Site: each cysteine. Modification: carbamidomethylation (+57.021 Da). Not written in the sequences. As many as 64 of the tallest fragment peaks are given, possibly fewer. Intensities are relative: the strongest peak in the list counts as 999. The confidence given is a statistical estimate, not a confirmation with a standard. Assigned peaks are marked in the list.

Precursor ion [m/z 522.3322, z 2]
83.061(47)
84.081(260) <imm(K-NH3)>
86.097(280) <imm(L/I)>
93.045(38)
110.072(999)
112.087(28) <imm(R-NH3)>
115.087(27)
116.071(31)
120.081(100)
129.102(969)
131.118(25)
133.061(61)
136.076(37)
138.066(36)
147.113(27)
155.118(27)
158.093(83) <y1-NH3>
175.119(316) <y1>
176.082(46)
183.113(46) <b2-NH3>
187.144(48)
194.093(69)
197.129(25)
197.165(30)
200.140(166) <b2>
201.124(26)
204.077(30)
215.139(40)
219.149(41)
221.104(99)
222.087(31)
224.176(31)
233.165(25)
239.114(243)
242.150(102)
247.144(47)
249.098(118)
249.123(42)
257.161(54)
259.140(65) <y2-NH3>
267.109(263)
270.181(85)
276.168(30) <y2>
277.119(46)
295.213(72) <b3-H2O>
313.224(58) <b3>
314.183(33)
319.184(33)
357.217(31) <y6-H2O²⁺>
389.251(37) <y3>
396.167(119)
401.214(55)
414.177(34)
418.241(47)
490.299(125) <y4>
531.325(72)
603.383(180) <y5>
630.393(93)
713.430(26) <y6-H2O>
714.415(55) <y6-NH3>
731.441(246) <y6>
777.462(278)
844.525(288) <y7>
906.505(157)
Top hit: AKLQITLTR - 99%
PTMs: none
Formula: C46H86N14O13
Monoisotopic mass: 1042.6499 Da
Precursor error: -0.0 ppm
Cleavages seen: 7 of 8
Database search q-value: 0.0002
Species: Staphylococcus aureus
Measured neutral mass: 1042.650 Da
Likely also present: HEFVLSGVR/2 at m/z 522.29, with b2 (267.109), b3 (414.177), y4 (418.241), y5 (531.325), y6 (630.393), y7 (777.462), y8 (906.505)

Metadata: The biological material was derived from Staphylococcus aureus. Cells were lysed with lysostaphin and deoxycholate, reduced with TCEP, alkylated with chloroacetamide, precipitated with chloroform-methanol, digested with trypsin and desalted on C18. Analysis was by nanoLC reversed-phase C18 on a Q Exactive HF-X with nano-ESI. The sample: strain: SA191REV (sequence type 239); material: cells; medium: LB. enzyme=trypsin.